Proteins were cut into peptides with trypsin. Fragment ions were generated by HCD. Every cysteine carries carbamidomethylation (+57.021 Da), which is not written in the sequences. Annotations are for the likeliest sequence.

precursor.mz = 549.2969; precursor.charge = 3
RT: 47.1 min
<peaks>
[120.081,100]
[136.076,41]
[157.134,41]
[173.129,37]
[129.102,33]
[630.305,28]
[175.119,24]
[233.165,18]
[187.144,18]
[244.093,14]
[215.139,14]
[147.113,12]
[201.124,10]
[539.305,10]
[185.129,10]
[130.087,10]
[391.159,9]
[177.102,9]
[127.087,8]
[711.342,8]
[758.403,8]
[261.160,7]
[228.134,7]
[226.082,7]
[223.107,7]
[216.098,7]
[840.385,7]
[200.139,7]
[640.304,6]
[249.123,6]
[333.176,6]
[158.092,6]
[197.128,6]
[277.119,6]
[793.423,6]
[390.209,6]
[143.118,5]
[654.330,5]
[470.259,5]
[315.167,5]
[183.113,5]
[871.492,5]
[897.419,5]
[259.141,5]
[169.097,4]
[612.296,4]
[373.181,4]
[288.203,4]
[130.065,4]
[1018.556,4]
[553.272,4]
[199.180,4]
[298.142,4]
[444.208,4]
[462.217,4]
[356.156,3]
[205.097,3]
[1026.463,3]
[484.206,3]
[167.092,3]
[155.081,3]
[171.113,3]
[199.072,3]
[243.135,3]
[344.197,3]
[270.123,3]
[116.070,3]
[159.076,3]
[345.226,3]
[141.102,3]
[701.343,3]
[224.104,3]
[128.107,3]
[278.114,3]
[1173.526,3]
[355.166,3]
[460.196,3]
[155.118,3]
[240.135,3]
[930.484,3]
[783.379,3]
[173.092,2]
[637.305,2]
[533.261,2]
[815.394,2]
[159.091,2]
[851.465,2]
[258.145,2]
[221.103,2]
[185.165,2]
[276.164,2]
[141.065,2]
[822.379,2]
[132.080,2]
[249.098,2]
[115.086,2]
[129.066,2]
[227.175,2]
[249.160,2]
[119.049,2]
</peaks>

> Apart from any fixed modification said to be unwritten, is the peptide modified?
None to report.

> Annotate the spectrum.
y1 at 147.113 | y3 at 333.176 | y3(2+) at 167.092 | y4 at 462.217 | y5 at 533.261 | y6 at 630.305 | y7 at 758.403 | y8 at 871.492 | y9 at 1018.556 | b2 at 185.129 | y1-H2O at 129.102 | y1-NH3 at 130.087 | y2-H2O at 258.145 | y3-H2O at 315.167 | y4-H2O at 444.208 | y6-H2O at 612.296 | a2 at 157.134 | internal-PAE at 298.142 | internal-NEF at 391.159 | internal-PAEGE at 484.206 | F immonium at 120.081

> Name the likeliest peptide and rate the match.
ALSINEFLKPAEGEK, 99%